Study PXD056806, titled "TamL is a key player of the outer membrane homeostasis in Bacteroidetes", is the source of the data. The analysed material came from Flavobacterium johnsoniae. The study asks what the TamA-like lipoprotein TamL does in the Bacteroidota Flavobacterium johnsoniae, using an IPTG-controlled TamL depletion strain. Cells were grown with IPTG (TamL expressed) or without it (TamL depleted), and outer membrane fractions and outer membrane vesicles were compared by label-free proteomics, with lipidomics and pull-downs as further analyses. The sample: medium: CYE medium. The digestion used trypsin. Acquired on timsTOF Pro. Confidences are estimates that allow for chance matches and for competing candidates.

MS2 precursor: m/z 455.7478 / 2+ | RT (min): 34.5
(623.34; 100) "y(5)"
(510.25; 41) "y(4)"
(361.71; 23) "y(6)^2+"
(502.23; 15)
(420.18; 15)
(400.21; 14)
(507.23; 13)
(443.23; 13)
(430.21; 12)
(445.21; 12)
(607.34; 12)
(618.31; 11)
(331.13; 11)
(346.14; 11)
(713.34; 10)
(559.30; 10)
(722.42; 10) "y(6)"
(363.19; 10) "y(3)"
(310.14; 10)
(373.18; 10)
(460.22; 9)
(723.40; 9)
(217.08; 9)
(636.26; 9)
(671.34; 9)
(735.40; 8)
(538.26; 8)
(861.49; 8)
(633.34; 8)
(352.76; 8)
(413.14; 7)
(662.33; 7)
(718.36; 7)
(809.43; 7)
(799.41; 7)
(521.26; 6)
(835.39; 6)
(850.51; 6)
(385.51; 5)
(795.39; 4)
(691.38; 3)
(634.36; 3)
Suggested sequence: STVLFSEK (0.98)
PTMs: none
Formula: C41H67N9O14
Calculated monoisotopic mass: 909.4807 Da
Error: +0.3 ppm
Intensity explained: 36%
Backbone bonds with an ion: 4 of 7
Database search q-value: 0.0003
Neutral mass: 909.481 Da
Residues whose order the peaks leave open: S1-T2, S6-K8